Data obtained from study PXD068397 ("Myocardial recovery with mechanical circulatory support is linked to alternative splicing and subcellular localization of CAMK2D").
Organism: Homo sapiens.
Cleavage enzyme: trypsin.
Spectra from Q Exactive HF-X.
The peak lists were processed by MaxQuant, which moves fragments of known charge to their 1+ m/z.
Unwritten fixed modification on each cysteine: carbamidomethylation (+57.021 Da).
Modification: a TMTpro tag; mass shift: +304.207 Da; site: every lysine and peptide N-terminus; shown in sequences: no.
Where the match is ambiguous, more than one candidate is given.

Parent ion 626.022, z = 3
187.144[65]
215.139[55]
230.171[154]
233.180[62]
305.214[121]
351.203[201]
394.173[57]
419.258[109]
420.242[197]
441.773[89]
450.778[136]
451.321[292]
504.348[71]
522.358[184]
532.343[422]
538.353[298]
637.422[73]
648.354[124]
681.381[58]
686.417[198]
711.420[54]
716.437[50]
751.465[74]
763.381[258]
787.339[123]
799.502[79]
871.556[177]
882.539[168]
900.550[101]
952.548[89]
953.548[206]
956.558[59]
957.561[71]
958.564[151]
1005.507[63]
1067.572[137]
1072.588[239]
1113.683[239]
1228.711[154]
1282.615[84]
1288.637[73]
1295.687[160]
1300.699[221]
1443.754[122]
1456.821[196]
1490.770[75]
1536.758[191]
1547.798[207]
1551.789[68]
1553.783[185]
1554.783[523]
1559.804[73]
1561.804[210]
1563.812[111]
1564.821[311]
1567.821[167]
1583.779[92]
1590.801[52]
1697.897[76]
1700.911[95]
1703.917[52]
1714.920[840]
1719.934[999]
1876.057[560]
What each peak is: no assignments
Sequences that fit: no confident match